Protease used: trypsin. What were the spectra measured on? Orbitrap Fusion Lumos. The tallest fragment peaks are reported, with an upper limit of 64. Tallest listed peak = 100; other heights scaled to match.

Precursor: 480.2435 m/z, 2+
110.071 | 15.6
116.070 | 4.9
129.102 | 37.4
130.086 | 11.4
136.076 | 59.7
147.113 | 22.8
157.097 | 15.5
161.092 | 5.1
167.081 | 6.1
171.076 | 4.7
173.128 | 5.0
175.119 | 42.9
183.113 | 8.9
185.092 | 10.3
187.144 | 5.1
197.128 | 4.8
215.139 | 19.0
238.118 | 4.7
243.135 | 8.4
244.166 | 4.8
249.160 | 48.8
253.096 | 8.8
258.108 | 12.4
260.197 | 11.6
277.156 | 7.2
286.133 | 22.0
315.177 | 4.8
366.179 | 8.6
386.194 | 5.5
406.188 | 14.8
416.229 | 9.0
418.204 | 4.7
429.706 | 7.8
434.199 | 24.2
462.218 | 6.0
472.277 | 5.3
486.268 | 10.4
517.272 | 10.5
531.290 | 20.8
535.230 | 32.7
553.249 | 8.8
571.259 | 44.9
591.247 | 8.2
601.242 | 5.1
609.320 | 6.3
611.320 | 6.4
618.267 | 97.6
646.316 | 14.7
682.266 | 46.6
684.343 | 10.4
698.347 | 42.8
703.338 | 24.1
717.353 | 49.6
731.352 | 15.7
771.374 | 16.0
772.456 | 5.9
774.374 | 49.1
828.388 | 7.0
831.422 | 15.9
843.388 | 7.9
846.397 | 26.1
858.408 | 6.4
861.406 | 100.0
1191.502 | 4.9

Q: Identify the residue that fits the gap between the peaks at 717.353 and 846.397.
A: The spacing comes out at 129.044. That corresponds to glutamate (E), residue mass 129.043.

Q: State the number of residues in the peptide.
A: A total of 8 residues.

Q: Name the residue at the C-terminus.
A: It is arginine (R).

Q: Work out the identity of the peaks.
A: 175.119 = y1 | 215.139 = a2 | 243.135 = b2 | 418.204 = y3 | 517.272 = y4 | 646.316 = y5 | 717.353 = y6 | 828.388 = y7-18 | 846.397 = y7

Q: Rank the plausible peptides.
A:
  IEAEVQDR [secure, 99%]

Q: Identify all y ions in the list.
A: y1, y3, y4, y5, y6 and y7.

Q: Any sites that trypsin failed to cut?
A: None were missed.

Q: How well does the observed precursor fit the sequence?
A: theoretical_mz=480.2433; error=+0.5 ppm.